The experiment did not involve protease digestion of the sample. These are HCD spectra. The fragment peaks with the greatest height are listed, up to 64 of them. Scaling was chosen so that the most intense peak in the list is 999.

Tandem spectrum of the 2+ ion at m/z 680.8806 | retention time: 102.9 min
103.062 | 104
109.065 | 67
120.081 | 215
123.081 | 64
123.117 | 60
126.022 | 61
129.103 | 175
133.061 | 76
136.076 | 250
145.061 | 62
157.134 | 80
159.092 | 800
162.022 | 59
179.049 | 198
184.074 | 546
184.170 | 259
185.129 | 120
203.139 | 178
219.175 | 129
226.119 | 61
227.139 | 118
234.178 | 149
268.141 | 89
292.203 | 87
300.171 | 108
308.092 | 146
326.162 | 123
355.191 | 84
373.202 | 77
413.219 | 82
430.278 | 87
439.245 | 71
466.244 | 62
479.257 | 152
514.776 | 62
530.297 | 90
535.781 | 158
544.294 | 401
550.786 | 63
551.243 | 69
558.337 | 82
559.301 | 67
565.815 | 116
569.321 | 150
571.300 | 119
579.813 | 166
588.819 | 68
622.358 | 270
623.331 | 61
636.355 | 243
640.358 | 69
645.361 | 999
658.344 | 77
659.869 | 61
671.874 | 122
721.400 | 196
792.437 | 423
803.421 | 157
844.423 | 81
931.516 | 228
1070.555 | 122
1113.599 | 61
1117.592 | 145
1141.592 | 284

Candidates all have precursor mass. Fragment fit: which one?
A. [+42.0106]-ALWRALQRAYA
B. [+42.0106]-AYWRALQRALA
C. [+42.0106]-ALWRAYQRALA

C fits best. Matched b and y ions stand at 7 for A, 8 for B and 14 for C.

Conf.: firm
Matched peaks: y2 (203.139), y4 (430.278), y5 (558.337), y6 (721.400), y7 (792.437), b2 (227.139), b3 (413.219), b4 (569.321), b5 (640.358), b6 (803.421), b7²⁺ (466.244), b8²⁺ (544.294), b9²⁺ (579.813), b10²⁺ (636.355), y2-H2O (185.129), y8-NH3 (931.516), y9-NH3 (1117.592), y9-NH3²⁺ (559.301), b5-NH3 (623.331), b8-NH3 (1070.555), b8-NH3²⁺ (535.781), b9-NH3 (1141.592), b9-NH3²⁺ (571.300), precursor-H2O²⁺ (671.874), LW internal (300.171), Y immonium (136.076), W immonium (159.092)